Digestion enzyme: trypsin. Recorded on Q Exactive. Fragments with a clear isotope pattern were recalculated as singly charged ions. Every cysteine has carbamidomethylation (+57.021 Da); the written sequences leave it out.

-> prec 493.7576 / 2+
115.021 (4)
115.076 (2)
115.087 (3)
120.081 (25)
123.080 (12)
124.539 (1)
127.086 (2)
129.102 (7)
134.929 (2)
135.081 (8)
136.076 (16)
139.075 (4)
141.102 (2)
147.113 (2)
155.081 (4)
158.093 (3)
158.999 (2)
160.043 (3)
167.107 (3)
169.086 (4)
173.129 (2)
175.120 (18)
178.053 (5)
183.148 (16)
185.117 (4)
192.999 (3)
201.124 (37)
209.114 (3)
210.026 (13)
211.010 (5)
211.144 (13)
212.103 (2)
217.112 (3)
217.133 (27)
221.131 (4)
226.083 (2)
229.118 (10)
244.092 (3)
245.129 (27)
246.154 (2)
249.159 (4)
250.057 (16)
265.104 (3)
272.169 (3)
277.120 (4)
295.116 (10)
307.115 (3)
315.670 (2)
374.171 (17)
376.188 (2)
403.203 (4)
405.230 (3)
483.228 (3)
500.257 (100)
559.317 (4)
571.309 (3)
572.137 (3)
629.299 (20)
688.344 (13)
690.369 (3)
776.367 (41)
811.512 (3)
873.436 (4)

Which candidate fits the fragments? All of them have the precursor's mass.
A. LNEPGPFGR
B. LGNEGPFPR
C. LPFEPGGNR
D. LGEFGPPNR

The answer is LPFEPGGNR, option C. b and y ions that find a matching peak: 3 for A, 3 for B, 6 for C and 2 for D.

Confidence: near certain
Peak annotations:
- imm F, 120.081
- int PG-CO, 127.086
- int PG, 155.081
- y1-NH3, 158.093
- y1, 175.120
- a2, 183.148
- b2, 211.144
- int PGG, 212.103
- int PF-CO, 217.133
- int PF, 245.129
- int FE, 277.120
- int PFE, 374.171
- y4, 403.203
- y5-NH3, 483.228
- y5, 500.257
- y6, 629.299
- y7, 776.367